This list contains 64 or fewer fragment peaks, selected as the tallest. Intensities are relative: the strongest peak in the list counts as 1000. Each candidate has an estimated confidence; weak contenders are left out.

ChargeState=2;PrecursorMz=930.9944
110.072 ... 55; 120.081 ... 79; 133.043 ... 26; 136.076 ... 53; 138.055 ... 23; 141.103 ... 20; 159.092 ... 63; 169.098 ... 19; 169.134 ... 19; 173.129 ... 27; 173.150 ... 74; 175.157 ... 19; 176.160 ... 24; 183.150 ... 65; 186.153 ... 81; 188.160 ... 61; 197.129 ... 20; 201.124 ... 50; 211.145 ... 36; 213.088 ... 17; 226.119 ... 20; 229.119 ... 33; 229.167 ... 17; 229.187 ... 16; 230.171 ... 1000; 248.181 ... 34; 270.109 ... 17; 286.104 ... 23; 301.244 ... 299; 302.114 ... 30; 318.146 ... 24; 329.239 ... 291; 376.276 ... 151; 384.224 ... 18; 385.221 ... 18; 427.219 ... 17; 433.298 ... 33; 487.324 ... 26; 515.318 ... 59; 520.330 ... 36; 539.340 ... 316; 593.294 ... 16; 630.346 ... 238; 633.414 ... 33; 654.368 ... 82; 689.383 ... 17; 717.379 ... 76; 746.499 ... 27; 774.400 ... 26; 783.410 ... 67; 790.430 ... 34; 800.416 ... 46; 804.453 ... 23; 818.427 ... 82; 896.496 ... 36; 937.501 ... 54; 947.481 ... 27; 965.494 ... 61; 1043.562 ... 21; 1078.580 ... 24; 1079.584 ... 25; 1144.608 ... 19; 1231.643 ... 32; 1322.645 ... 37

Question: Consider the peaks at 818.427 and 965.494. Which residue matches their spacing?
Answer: The gap is 147.067, which matches phenylalanine (F), residue mass 147.068.

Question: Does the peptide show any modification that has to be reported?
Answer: Affirmative: a TMT 6/10/11-plex tag on the N-terminus, deamidation on N3 and a TMT 6/10/11-plex tag on K11.

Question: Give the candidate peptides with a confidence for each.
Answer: [+229.1629]-VWN[+0.9840]STFIEDYK[+229.1629]
How sure: confident, 99%

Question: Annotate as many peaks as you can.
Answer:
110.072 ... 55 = ?; 120.081 ... 79 = imm(F); 133.043 ... 26 = ?; 136.076 ... 53 = imm(Y); 138.055 ... 23 = ?; 141.103 ... 20 = ?; 159.092 ... 63 = imm(W); 169.098 ... 19 = ?; 169.134 ... 19 = ?; 173.129 ... 27 = ?; 173.150 ... 74 = ?; 175.157 ... 19 = ?; 176.160 ... 24 = ?; 183.150 ... 65 = ?; 186.153 ... 81 = ?; 188.160 ... 61 = ?; 197.129 ... 20 = ?; 201.124 ... 50 = ?; 211.145 ... 36 = ?; 213.088 ... 17 = ?; 226.119 ... 20 = ?; 229.119 ... 33 = ?; 229.167 ... 17 = ?; 229.187 ... 16 = ?; 230.171 ... 1000 = cleaved tag; 248.181 ... 34 = ?; 270.109 ... 17 = ?; 286.104 ... 23 = ?; 301.244 ... 299 = a1; 302.114 ... 30 = int(WN[+0.9840]); 318.146 ... 24 = ?; 329.239 ... 291 = b1; 376.276 ... 151 = y1; 384.224 ... 18 = ?; 385.221 ... 18 = ?; 427.219 ... 17 = ?; 433.298 ... 33 = ?; 487.324 ... 26 = a2; 515.318 ... 59 = b2; 520.330 ... 36 = ?; 539.340 ... 316 = y2; 593.294 ... 16 = ?; 630.346 ... 238 = b3; 633.414 ... 33 = ?; 654.368 ... 82 = y3; 689.383 ... 17 = a4; 717.379 ... 76 = b4; 746.499 ... 27 = ?; 774.400 ... 26 = ?; 783.410 ... 67 = y4; 790.430 ... 34 = a5; 800.416 ... 46 = b5-H2O; 804.453 ... 23 = ?; 818.427 ... 82 = b5; 896.496 ... 36 = y5; 937.501 ... 54 = a6; 947.481 ... 27 = b6-H2O; 965.494 ... 61 = b6; 1043.562 ... 21 = y6; 1078.580 ... 24 = b7; 1079.584 ... 25 = b7+i; 1144.608 ... 19 = y7; 1231.643 ... 32 = y8; 1322.645 ... 37 = b9